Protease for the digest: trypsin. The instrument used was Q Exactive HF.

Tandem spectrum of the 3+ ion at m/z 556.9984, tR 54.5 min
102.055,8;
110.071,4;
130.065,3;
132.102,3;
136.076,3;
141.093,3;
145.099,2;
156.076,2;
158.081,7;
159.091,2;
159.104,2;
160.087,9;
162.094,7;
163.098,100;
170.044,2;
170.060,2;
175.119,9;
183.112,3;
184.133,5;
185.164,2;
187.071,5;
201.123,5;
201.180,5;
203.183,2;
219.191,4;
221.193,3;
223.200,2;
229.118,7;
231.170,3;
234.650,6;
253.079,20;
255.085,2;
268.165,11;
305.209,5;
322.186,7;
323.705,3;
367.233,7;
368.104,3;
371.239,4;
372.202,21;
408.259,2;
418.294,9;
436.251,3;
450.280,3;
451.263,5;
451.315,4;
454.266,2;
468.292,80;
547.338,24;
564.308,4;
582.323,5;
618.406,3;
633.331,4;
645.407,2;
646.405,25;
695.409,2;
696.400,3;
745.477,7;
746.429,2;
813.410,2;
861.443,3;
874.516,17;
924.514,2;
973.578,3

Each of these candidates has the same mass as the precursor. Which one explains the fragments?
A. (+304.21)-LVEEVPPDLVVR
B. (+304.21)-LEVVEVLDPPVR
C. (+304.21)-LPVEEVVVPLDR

Select B ((+304.21)-LEVVEVLDPPVR). Matching the b and y ions to the spectrum gives 4 for A, 12 for B and 2 for C.

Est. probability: 0.99
Matched peaks: 175.119 = y1; 371.239 = y3; 468.292 = y4; 234.650 = y4++; 696.400 = y6; 924.514 = y8; 418.294 = b1; 547.338 = b2; 646.405 = b3; 745.477 = b4; 874.516 = b5; 973.578 = b6; 450.280 = y4-H2O; 451.263 = y4-NH3; 618.406 = a3; 102.055 = immonium E